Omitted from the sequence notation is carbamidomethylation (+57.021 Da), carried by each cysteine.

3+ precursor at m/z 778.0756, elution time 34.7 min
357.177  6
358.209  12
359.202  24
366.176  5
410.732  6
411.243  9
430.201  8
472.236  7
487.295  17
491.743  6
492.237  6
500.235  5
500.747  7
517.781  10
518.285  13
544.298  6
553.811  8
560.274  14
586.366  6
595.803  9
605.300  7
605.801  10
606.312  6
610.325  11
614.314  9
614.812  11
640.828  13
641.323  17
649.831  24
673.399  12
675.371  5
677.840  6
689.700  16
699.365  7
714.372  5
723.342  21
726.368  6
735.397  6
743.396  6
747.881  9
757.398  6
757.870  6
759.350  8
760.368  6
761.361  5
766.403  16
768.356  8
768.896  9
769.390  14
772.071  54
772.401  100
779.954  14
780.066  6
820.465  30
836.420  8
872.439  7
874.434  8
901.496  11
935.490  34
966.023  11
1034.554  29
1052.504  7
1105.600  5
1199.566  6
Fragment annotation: QDI internal (357.177); y3 (359.202); y7²⁺ (410.732); b8²⁺ (472.236); y4 (487.295); b9-H2O²⁺ (491.743); b9-NH3²⁺ (492.237); b9²⁺ (500.747); y9²⁺ (517.781); y9²⁺ M+1 (518.285); y10-H2O²⁺ (544.298); y5 (586.366); b11-H2O²⁺ (605.300); b11-NH3²⁺ (605.801); y11²⁺ (610.325); b11²⁺ (614.314); b11²⁺ M+1 (614.812); b12-H2O²⁺ (640.828); b12-NH3²⁺ (641.323); b12²⁺ (649.831); y6 (673.399); y19³⁺ (689.700); b13²⁺ (699.365); b14-H2O²⁺ (747.881); b6 (759.350); precursor-H2O³⁺ (772.071); precursor-NH3³⁺ (772.401); y7 (820.465); b7 (872.439); y17²⁺ (901.496); y8 (935.490); y9 (1034.554); y10 (1105.600)
Proposed peptide: QHHQDILAGLNAVDFSVKPSR
Conf.: 99%
Chemical formula: C102H162N32O31
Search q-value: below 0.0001
Neutral mass: 2331.205 Da
Residues the ladder does not order: Q1-H2, H3-Q4, D5-I6, P19-R21

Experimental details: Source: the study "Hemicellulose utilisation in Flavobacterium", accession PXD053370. Sampled organism(s): Flavobacterium sp. F52. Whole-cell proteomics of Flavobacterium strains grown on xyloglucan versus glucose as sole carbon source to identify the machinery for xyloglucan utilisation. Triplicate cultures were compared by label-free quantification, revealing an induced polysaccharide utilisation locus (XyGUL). The protein sample was treated with trypsin for digestion. Tandem mass spectra were obtained on Orbitrap Fusion.